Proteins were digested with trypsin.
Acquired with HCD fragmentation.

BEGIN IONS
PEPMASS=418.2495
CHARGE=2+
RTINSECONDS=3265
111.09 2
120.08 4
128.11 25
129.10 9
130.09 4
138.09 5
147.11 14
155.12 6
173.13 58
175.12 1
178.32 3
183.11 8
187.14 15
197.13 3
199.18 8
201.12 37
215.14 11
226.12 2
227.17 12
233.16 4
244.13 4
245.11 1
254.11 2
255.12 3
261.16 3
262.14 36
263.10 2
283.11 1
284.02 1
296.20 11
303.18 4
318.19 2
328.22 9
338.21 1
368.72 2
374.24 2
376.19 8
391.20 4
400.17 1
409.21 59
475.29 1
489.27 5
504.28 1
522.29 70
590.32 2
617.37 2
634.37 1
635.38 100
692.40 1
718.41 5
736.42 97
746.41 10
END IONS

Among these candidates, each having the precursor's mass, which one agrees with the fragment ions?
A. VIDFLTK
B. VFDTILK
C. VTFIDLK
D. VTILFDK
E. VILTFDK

(D)
Per candidate, the matched b and y ions number 3 for A, 3 for B, 6 for C, 9 for D and 5 for E.

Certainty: 99%
Peak labels:
| m/z | ion |
|---|---|
| 147.11 | y1 |
| 262.14 | y2 |
| 409.21 | y3 |
| 522.29 | y4 |
| 635.38 | y5 |
| 318.19 | y5++ |
| 736.42 | y6 |
| 368.72 | y6++ |
| 201.12 | b2 |
| 129.10 | y1-H2O |
| 130.09 | y1-NH3 |
| 244.13 | y2-H2O |
| 245.11 | y2-NH3 |
| 391.20 | y3-H2O |
| 504.28 | y4-H2O |
| 617.37 | y5-H2O |
| 718.41 | y6-H2O |
| 183.11 | b2-H2O |
| 296.20 | b3-H2O |
| 173.13 | a2 |
| 187.14 | internal-TI-CO |
| 197.13 | internal-TI-H2O |
| 199.18 | internal-IL-CO |
| 215.14 | internal-TI |
| 227.17 | internal-IL |
| 233.16 | internal-LF-CO |
| 261.16 | internal-LF |
| 263.10 | internal-FD |
| 328.22 | internal-TIL |
| 374.24 | internal-ILF |
| 376.19 | internal-LFD |
| 475.29 | internal-TILF |
| 489.27 | internal-ILFD |
| 120.08 | Imm-F |